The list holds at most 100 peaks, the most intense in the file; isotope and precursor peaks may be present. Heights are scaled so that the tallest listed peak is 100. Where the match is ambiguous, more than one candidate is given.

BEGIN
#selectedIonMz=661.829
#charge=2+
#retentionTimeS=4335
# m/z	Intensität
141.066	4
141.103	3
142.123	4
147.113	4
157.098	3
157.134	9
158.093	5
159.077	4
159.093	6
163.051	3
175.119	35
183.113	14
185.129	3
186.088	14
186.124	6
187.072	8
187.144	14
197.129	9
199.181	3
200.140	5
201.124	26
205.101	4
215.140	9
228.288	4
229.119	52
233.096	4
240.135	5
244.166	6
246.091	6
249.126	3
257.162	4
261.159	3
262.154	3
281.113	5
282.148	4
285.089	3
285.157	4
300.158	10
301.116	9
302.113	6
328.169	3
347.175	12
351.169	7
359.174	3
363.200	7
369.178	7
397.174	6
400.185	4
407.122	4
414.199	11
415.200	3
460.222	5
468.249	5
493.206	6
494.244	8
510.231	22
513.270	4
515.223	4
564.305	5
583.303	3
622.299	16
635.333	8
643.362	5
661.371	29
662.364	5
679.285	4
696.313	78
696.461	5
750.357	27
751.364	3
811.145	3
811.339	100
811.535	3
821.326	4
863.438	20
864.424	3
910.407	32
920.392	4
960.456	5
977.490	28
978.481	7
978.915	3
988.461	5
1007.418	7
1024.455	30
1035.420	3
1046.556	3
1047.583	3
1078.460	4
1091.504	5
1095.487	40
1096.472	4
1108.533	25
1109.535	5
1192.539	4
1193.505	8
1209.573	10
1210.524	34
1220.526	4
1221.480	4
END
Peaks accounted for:
- y1-NH3+, 158.093
- y1+, 175.119
- a2+, 187.144
- b2-H2O+, 197.129
- b2+, 215.140
- y2+, 262.154
- b3-H2O+, 328.169
- int. MNL, 359.174
- y3+, 363.200
- b4+, 460.222
- y4+, 494.244
- y5+, 622.299
- y6+, 750.357
- y6+ isotope, 751.364
- y7+, 863.438
- b8+, 960.456
- y8+, 977.490
- y9-NH3+, 1091.504
- y9+, 1108.533
- y9+ isotope, 1109.535
- y10-NH3+, 1192.539
- y10+, 1209.573
Peptide: ITMNLQQMTSR
Estimated confidence: 99%
Other possibilities: none
PTMs: none; Calculated monoisotopic mass: 1321.6482 Da; Intensity explained: 24%
Probable co-eluting peptide: LDANVDWYGDR, charge 2, m/z 662.30; its peaks: b2+ 229.119, b3+ 300.158, b4+ 414.199, y4+ 510.231, b5+ 513.270, y5+ 696.313, y6+ 811.339, y7+ 910.407, y8+ 1024.455, y9+ 1095.487

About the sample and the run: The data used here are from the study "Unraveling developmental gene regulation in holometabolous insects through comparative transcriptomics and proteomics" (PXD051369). The sample is from Bombyx mori. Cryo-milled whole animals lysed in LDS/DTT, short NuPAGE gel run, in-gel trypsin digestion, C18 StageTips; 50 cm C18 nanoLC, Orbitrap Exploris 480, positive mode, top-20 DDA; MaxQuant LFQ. Digestion of the proteins employed trypsin. Spectra were recorded on Orbitrap Exploris 480 using HCD fragmentation.